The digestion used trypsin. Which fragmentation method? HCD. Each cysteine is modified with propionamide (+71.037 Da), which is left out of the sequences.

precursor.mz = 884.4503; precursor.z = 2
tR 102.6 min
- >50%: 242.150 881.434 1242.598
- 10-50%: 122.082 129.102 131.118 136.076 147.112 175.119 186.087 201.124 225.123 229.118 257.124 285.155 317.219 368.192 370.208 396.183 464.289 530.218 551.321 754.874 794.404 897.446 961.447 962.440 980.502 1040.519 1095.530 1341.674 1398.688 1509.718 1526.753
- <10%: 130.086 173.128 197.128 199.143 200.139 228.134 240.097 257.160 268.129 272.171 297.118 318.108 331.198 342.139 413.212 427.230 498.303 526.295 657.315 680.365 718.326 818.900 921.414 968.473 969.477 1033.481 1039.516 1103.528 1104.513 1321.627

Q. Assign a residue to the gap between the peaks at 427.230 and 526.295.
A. The gap is 99.065, which matches valine (V), residue mass 99.068.

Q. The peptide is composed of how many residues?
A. Length: 16 residues.

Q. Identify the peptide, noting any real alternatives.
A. IQQGVFDVSNESFGIK (0.99)

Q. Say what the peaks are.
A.
147.112  y1
317.219  y3
464.289  y4
551.321  y5
680.365  y6
794.404  y7
881.434  y8
980.502  y9
1095.530  y10
1242.598  y11
1341.674  y12
1398.688  y13
1526.753  y14
242.150  b2
370.208  b3
427.230  b4
526.295  b5
129.102  y1-H2O
130.086  y1-NH3
1509.718  y14-NH3
754.874  y14-H2O(2+)
818.900  y15-H2O(2+)
225.123  b2-NH3
498.303  a5
186.087  internal QG
257.124  internal QQ
285.155  internal QGV
413.212  internal QQGV